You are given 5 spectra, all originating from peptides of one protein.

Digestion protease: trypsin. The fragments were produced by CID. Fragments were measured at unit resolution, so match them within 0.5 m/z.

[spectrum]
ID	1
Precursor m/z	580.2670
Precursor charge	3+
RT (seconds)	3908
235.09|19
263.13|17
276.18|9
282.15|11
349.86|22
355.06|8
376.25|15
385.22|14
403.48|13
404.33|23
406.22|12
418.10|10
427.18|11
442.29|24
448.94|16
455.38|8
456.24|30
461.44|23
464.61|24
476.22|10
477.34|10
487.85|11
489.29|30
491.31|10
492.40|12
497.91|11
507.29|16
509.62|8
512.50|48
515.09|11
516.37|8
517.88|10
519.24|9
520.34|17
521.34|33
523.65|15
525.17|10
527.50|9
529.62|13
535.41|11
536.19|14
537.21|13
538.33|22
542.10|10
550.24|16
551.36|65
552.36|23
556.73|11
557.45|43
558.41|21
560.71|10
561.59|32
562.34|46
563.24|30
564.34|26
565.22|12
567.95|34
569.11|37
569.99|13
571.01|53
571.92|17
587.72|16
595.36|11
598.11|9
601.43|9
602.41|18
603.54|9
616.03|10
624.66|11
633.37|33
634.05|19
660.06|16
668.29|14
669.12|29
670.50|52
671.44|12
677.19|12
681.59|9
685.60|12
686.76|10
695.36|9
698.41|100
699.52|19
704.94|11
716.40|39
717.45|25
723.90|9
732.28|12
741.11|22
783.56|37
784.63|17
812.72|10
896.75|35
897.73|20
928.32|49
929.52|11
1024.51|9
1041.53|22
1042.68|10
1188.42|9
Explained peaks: 276.18 -> y2 +TR, 404.33 -> y3 +Q, 551.36 -> y4 +F, 698.41 -> y5 +F, 512.50 -> y8++ +PDI, 569.11 -> y9++ +N, 633.37 -> y10++ +Q, 669.12 -> y11++ +A, 741.11 -> y13++ +GS, 716.40 -> b7, 928.32 -> b9 +PD, 1041.53 -> b10 +I, 521.34 -> b10++, 385.22 -> b4-H2O, 349.86 -> y5++ or b7-H2O++, 552.36 -> y4 M+1, 699.52 -> y5 M+1, 1042.68 -> b10 M+1
Potential peptides:
1) (-17.03)-QM(+15.99)GSAQNPDIFFQTR (high)

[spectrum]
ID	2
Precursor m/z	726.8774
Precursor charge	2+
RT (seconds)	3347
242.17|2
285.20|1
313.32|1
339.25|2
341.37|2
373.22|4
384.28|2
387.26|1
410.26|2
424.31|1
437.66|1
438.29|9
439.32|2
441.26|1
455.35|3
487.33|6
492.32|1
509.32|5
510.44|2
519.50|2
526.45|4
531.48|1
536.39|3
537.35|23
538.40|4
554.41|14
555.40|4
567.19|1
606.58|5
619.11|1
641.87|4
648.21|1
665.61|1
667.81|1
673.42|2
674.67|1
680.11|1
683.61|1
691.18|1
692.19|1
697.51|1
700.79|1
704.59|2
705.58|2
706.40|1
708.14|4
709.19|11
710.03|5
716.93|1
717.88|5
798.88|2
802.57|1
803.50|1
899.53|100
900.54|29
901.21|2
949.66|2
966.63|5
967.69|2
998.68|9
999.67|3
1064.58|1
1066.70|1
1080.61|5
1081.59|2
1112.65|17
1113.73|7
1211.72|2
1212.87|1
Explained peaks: 373.22 -> y3 +PEK, 487.33 -> y4 +N, 673.42 -> y5 +W, 899.53 -> y7 +PE, 998.68 -> y8 +V, 1112.65 -> y9 +N, 606.58 -> y10++ +V, 641.87 -> y11++ +A, 455.35 -> b5, 554.41 -> b6 +V, 966.63 -> b9 +PEW, 1080.61 -> b10 +N, 438.29 -> b5-NH3, 536.39 -> b6-H2O, 537.35 -> b6-NH3, 526.45 -> a6, 717.88 -> precursor-H2O++, 439.32 -> b5-NH3 M+1, 538.40 -> b6-NH3 M+1, 555.40 -> b6 M+1, 900.54 -> y7 M+1, 967.69 -> b9 M+1, 999.67 -> y8 M+1, 1081.59 -> b10 M+1, 1113.73 -> y9 M+1
Potential peptides:
1) GIAVNVPEWNPEK (high)

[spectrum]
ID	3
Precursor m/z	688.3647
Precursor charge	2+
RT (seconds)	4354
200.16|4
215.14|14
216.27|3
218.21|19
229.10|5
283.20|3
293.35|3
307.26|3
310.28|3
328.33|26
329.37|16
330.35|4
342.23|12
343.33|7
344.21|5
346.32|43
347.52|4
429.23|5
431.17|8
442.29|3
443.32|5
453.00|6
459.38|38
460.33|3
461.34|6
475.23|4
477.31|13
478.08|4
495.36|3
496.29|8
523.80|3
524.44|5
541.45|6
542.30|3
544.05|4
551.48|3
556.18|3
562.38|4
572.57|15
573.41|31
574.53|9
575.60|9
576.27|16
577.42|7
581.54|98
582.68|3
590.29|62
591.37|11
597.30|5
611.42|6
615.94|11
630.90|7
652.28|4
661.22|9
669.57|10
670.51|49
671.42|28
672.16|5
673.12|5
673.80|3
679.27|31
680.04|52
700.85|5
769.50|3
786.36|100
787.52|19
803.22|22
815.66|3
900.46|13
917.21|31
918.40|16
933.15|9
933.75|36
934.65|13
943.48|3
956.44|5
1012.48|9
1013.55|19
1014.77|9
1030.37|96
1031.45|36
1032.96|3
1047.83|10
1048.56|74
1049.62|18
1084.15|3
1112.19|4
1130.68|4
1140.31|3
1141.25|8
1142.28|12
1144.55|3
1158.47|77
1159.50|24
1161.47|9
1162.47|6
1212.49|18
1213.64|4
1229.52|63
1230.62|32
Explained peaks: 218.21 -> y2 +AK, 346.32 -> y3 +Q, 459.38 -> y4 +I, 573.41 -> y5 +N, 786.36 -> y7 +VN, 933.75 -> y8 +F, 1048.56 -> y9 +D, 1161.47 -> y10 +I, 581.54 -> y10++, 630.90 -> y11++ +V, 215.14 -> b2 +DV, 328.33 -> b3 +I, 443.32 -> b4 +D, 590.29 -> b5 +F, 803.22 -> b7 +VN, 917.21 -> b8 +N, 1030.37 -> b9 +I, 1158.47 -> b10 +Q, 1229.52 -> b11 +A, 200.16 -> y2-H2O, 442.29 -> y4-NH3, 769.50 -> y7-NH3, 1144.55 -> y10-NH3, 310.28 -> b3-H2O, 900.46 -> b8-NH3, 1012.48 -> b9-H2O, 1013.55 -> b9-NH3, 1212.49 -> b11-NH3, 562.38 -> a5, 679.27 -> precursor-H2O++, 460.33 -> y4 M+1, 574.53 -> y5 M+1, 591.37 -> b5 M+1, 787.52 -> y7 M+1, 918.40 -> b8 M+1, 934.65 -> y8 M+1, 1031.45 -> b9 M+1, 1049.62 -> y9 M+1, 1159.50 -> b10 M+1, 1162.47 -> y10 M+1, 1213.64 -> b11-NH3 M+1, 1230.62 -> b11 M+1
Potential peptides:
1) DVIDFVNNIQAK (high)

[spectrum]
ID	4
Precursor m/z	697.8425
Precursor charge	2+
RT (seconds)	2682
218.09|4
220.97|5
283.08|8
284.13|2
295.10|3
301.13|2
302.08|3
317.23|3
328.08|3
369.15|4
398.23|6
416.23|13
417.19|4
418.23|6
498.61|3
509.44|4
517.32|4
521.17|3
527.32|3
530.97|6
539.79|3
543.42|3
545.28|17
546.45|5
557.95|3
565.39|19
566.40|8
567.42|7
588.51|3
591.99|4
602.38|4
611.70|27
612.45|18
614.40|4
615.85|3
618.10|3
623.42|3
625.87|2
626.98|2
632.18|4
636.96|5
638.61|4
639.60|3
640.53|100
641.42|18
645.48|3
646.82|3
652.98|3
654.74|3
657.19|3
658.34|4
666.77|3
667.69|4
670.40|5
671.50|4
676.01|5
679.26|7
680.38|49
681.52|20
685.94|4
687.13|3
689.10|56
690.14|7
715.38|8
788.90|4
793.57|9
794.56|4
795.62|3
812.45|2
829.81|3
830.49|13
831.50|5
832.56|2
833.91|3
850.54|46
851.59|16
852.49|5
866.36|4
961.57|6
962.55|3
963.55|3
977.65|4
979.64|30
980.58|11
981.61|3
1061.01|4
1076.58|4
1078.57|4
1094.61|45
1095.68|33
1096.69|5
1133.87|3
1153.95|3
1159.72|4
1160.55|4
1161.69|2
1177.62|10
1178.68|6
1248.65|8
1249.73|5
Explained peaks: 317.23 -> y3 +VAK, 418.23 -> y4 +T, 565.39 -> y5 +F, 680.38 -> y6 +D, 793.57 -> y7 +L, 850.54 -> y8 +G, 979.64 -> y9 +E, 1094.61 -> y10 +D, 611.70 -> y11++ +K, 640.53 -> y12++ +G, 301.13 -> b3 +DGK, 416.23 -> b4 +D, 545.28 -> b5 +E, 602.38 -> b6 +G, 715.38 -> b7 +L, 830.49 -> b8 +D, 1078.57 -> b10 +FT, 1177.62 -> b11 +V, 1248.65 -> b12 +A, 961.57 -> y9-H2O, 1076.58 -> y10-H2O, 283.08 -> b3-H2O, 398.23 -> b4-H2O, 527.32 -> b5-H2O, 812.45 -> b8-H2O, 517.32 -> a5, 689.10 -> precursor-H2O++, 417.19 -> b4 M+1, 546.45 -> b5 M+1, 566.40 -> y5 M+1, 681.52 -> y6 M+1, 794.56 -> y7 M+1, 831.50 -> b8 M+1, 851.59 -> y8 M+1, 980.58 -> y9 M+1, 1095.68 -> y10 M+1, 1178.68 -> b11 M+1, 1249.73 -> b12 M+1
Potential peptides:
1) DGKDEGLDFTVAK (high)

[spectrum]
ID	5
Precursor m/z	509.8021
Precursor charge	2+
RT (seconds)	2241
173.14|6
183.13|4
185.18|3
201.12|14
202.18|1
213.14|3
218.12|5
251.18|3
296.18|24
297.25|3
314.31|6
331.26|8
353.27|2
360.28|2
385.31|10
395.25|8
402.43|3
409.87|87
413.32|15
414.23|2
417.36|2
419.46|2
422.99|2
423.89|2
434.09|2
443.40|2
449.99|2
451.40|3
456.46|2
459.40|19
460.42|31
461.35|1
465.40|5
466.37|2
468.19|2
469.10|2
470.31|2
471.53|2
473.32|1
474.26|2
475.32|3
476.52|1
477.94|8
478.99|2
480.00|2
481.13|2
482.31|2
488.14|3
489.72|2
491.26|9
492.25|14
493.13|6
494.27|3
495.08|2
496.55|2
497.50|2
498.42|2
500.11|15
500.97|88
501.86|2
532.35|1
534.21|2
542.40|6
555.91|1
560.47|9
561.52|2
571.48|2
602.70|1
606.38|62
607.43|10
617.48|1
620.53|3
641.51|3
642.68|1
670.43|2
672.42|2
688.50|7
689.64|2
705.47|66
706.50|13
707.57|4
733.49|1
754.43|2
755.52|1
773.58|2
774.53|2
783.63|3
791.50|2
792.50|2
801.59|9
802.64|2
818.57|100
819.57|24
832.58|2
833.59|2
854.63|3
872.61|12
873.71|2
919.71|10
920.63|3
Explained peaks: 331.26 -> y3 +LAK, 402.43 -> y4 +A, 459.40 -> y5 +G, 606.38 -> y6 +M(+15.99), 705.47 -> y7 +V, 353.27 -> y7++, 818.57 -> y8 +L, 409.87 -> y8++, 919.71 -> y9 +T, 460.42 -> y9++, 201.12 -> b2 +VT, 413.32 -> b4 +LV, 560.47 -> b5 +M(+15.99), 801.59 -> b8 +GAL, 872.61 -> b9 +A, 183.13 -> b2-H2O, 296.18 -> b3-H2O, 395.25 -> b4-H2O, 542.40 -> b5-H2O, 670.43 -> b7-H2O, 783.63 -> b8-H2O, 854.63 -> b9-H2O, 173.14 -> a2, 773.58 -> a8, 385.31 -> y4-NH3 or a4, 500.97 -> precursor-H2O++, 414.23 -> b4 M+1, 561.52 -> b5 M+1, 607.43 -> y6 M+1, 706.50 -> y7 M+1, 802.64 -> b8 M+1, 819.57 -> y8 M+1, 873.71 -> b9 M+1, 920.63 -> y9 M+1
Potential peptides:
1) VTLVM(+15.99)GALAK (high)

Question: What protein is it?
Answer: Pyruvate:ferredoxin oxidoreductase (SAMN02745229_01393, A0A1M5XY24, Butyrivibrio fibrisolvens).

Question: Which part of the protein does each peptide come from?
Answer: QMGSAQNPDIFFQTR (215-229), DGKDEGLDFTVAK (622-634), DVIDFVNNIQAK (639-650), GIAVNVPEWNPEK (683-695), VTLVMGALAK (768-777).

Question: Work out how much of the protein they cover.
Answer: In residues: 63 of 1177, or 5%.